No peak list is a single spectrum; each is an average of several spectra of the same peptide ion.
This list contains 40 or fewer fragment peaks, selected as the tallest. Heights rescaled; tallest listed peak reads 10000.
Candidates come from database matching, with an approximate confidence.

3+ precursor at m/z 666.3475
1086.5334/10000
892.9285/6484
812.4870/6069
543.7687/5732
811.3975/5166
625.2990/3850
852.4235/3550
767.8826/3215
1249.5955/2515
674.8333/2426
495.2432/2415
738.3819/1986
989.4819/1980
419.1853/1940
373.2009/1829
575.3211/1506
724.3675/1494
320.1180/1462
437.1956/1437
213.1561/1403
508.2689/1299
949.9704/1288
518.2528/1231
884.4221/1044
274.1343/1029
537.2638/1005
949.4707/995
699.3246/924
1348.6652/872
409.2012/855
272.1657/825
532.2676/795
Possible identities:
1. VLYSSVVYPHNYGFVPR	99%
Modified residues: none | Bond coverage: 13 of 16 | Organism: Zea mays | Order taken from the database: G13-V15, P16-R17
Marked peaks:
213.1561,b2+
272.1657,y2+
274.1343,internal SSV
373.2009,internal SSVV
437.1956,internal YSSV
495.2432,y8++
532.2676,b5-H2O+
543.7687,y9++
575.3211,y5+
625.2990,y10++
674.8333,y11++
724.3675,y12++
738.3819,y6+
767.8826,y13++
811.3975,y14++
852.4235,y7+
884.4221,y15-NH3++
892.9285,y15++
949.4707,y16++
949.9704,y16++ 13C
989.4819,y8+
1086.5334,y9+
1249.5955,y10+
1348.6652,y11+

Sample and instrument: Source species: Zea mays. Dissociation method: CID.